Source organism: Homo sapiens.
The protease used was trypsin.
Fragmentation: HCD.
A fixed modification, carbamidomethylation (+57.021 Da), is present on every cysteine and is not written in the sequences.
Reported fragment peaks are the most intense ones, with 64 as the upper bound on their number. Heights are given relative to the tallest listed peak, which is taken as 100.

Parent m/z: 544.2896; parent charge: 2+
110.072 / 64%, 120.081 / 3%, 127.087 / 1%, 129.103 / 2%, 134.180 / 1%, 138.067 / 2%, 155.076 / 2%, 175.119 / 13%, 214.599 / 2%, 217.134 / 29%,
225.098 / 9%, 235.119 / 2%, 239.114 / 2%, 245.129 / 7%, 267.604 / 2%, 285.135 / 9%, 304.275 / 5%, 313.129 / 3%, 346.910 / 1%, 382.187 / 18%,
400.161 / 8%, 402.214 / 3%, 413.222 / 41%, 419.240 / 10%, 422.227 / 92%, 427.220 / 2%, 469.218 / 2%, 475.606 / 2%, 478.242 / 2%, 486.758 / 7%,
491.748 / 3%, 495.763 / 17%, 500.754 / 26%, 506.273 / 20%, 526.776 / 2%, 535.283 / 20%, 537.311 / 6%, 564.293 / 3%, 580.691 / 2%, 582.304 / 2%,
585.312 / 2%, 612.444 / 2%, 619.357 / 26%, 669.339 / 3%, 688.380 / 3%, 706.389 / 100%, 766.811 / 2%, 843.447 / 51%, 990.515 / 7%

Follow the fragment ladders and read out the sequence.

From precursor m/z 544.2896 and charge 2+, the neutral mass comes to 1086.565 Da.

Here is the y series, read from the C-terminus and starting from water plus a proton (19.018):
y1 175.119: +156.101 = R
y3 419.240: +244.121 = possibly F + P, or L/I + M (order not shown)
y4 506.273: +87.033 = S
y5 619.357: +113.084 = L/I
y6 706.389: +87.032 = S
y7 843.447: +137.058 = H
y8 990.515: +147.068 = F
From the last y ion to the intact peptide (MH+): 97.06 = P

b series from the N-terminal end, starting value H+ (1.007):
b2 245.129: +244.122 = possibly F + P, or L/I + M (order not shown)
b3 382.187: +137.058 = H
b4 469.218: +87.031 = S
b5 582.304: +113.086 = L/I
b6 669.339: +87.035 = S
From the final b ion to the whole peptide (MH+ minus water): 400.22 = a gap that this step does not resolve

The steps fix PFHSLS{244.121}R, where a mass stands for residues that they leave open. I and L are not distinguished.

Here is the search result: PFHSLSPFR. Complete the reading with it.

The gap of 244.121 is PF, calculated 244.121.
Whole peptide: calculated 1086.561 Da, measured 1086.565.

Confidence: 99%
Explained peaks:
| m/z | ion |
|---|---|
| 110.072 | immonium H |
| 120.081 | immonium F |
| 175.119 | y1+ |
| 217.134 | a2+ |
| 225.098 | int. HS |
| 245.129 | b2+ |
| 285.135 | int. FH |
| 382.187 | b3+ |
| 402.214 | y3-NH3+ |
| 413.222 | y7-H2O++ |
| 419.240 | y3+ |
| 422.227 | y7++ |
| 469.218 | b4+ |
| 486.758 | y8-H2O++ |
| 495.763 | y8++ |
| 506.273 | y4+ |
| 535.283 | parent-H2O++ |
| 564.293 | b5-H2O+ |
| 582.304 | b5+ |
| 619.357 | y5+ |
| 669.339 | b6+ |
| 688.380 | y6-H2O+ |
| 706.389 | y6+ |
| 843.447 | y7+ |
| 990.515 | y8+ |